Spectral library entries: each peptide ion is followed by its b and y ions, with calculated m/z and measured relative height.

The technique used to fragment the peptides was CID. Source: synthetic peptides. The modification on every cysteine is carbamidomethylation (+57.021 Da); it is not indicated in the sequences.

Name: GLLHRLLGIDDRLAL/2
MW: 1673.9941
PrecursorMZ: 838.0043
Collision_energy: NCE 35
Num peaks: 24
421.2558 2 b4
430.7769 1 b8++
472.3242 31 y4
577.3569 5 b5
587.3511 77 y5
602.3458 2 b11++
627.8801 1 y11++
680.3964 12 b12++
690.4410 5 b6
696.4095 5 y12++
702.3781 8 y6
736.9384 5 b13++
752.9515 2 y13++
772.4570 28 b14++
803.5250 8 b7
809.4936 6 y14++
815.4622 6 y7
860.5465 3 b8
872.4836 10 y8
973.6306 7 b9
985.5677 7 y9
1088.6575 100 b10
1098.6517 12 y10
1203.6844 38 b11

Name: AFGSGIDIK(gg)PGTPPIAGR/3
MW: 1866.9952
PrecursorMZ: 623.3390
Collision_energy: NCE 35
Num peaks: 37
219.1128 6 b2
257.1608 4 y5++
276.1343 2 b3
303.1775 2 y3
305.6872 41 y6++
356.2110 4 y7++
363.1663 4 b4
416.2616 3 y4
420.1878 3 b5
433.2481 60 y9++
502.2640 28 b9++
513.3143 22 y5
533.2719 18 b6
550.7904 6 b10++
554.3171 27 y10++
579.3011 5 b11++
610.3671 53 y6
629.8250 2 b12++
648.2988 5 b7
668.3726 19 y12++
678.3513 2 b13++
711.4148 5 y7
724.9146 10 y13++
726.8777 3 b14++
753.4254 14 y14++
761.3828 17 b8
768.4363 6 y8
783.4197 3 b15++
796.9414 13 y15++
818.9383 2 b16++
825.4521 100 y16++
847.4490 17 b17++
865.4890 39 y9
898.9863 3 y17++
1003.5207 35 b9
1157.5950 1 b11
1258.6426 11 b12

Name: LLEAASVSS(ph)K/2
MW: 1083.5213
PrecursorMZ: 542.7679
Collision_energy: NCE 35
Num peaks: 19
227.1754 55 b2
314.1112 6 y2
329.6440 1 y6++
356.2180 20 b3
401.1432 12 y3
427.2551 16 b4
429.6839 6 y8++
486.2259 11 y9++
498.2922 24 b5
500.2116 17 y4
585.3243 4 b6
587.2437 40 y5
658.2808 31 y6
684.3926 7 b7
729.3179 45 y7
771.4247 3 b8
858.3605 100 y8
938.4230 3 b9
971.4445 4 y9

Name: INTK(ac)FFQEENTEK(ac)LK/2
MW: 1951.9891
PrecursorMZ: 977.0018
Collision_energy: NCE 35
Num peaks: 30
329.1819 3 b3
430.3024 26 y3
499.2875 11 b4
516.7640 4 y8++
559.3450 19 y4
646.3559 26 b5
647.3091 9 b10++
660.3926 24 y5
774.4356 38 y6
793.4243 17 b6
812.9145 20 y12++
847.4070 9 b13++
863.4384 87 y13++
903.4782 66 y7
903.9491 48 b14++
920.4598 2 y14++
921.4829 29 b7
1032.5208 78 y8
1050.5255 19 b8
1160.5793 57 y9
1179.5681 16 b9
1293.6110 10 b10
1307.6478 100 y10
1394.6587 12 b11
1454.7162 83 y11
1523.7013 10 b12
1624.8217 7 y12
1693.8068 11 b13
1725.8694 3 y13
1806.8909 8 b14

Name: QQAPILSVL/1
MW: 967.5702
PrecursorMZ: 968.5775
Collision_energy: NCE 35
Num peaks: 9
328.1616 2 b3
425.2143 3 b4
431.2864 2 y4
538.2984 6 b5
641.4232 62 y6
651.3824 27 b6
712.4603 31 y7
738.4145 19 b7
837.4828 100 b8

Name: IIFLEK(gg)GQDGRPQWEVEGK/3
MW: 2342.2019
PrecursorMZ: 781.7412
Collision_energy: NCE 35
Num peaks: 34
227.1754 3 b2
333.1768 2 y3
374.2438 12 b3
432.2453 3 y4
486.7429 3 y8++
487.3279 5 b4
561.2878 2 y5
564.7935 5 y9++
593.3042 47 y10++
608.3220 2 b10++
616.3705 5 b5
650.8177 17 y11++
686.3726 10 b11++
714.8469 5 y12++
734.8990 5 b12++
743.3577 38 y13++
747.3672 5 y6
858.5084 12 b6
864.4266 22 y14++
891.9680 2 b14++
915.5298 2 b7
928.9479 41 y15++
956.4892 3 b15++
972.4785 16 y8
985.4899 26 y16++
1006.0234 5 b16++
1043.5884 3 b8
1059.0242 100 y17++
1070.5447 17 b17++
1099.0554 2 b18++
1115.5662 7 y18++
1158.6154 10 b9
1185.6011 7 y10
1371.7379 2 b11

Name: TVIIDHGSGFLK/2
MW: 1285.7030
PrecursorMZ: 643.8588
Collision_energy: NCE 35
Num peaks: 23
201.1234 7 b2
260.1969 2 y2
314.2074 11 b3
373.2032 4 y7++
427.2915 2 b4
430.7167 6 y8++
464.2867 2 y4
487.2587 15 y9++
542.3184 3 b5
543.8007 100 y10++
551.3188 4 y5
593.3350 3 y11++
608.3402 17 y6
679.3774 5 b6
736.3988 2 b7
745.3992 27 y7
823.4308 2 b8
860.4261 40 y8
880.4523 1 b9
973.5101 34 y9
1027.5208 7 b10
1086.5942 23 y10
1140.6047 12 b11

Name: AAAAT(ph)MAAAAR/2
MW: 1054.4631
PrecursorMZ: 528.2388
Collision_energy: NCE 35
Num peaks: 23
175.1190 26 y1
214.1186 12 b3
230.1373 4 y5++
246.1561 30 y2
285.1557 12 b4
295.6576 3 y6++
317.1932 41 y3
386.1646 9 y7++
388.2303 72 y4
421.6831 18 y8++
457.2017 78 y9++
459.2674 100 y5
466.1697 10 b5
492.7202 45 y10++
590.3079 28 y6
597.2102 6 b6
668.2473 14 b7
739.2844 9 b8
771.3219 28 y7
810.3216 13 b9
842.3590 26 y8
881.3587 18 b10
913.3961 8 y9